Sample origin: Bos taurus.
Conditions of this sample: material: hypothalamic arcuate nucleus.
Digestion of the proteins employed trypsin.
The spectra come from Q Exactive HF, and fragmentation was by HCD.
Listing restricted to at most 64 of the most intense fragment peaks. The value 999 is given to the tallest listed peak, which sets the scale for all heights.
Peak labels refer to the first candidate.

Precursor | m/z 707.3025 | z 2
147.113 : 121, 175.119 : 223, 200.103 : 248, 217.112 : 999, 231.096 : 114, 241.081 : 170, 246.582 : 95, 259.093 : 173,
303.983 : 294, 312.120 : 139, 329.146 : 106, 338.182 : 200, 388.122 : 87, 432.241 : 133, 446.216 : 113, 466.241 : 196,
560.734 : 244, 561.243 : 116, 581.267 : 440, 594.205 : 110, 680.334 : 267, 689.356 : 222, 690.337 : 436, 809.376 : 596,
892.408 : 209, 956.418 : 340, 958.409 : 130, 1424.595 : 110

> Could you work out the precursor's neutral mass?
By the relation M = (m/z − 1.00728) × 2, M is 1412.590 Da.

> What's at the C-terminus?
Residue: arginine (R).

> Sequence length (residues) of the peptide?
Its length is 11 residues.

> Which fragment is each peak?
y1+ at 175.12 | y2+ at 338.18 | y3+ at 466.24 | y4+ at 581.27 | y5+ at 680.33 | y6+ at 809.38 | y7+ at 956.42 | b2+ at 259.09 | b2-H2O+ at 241.08 | b3-H2O+ at 312.12 | a2+ at 231.10 | int. AQ at 200.10 | int. EAQ at 329.15

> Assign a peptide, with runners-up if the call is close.
EEAQM[+15.9949]EVDQYR, probability 0.99

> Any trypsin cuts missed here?
It has none.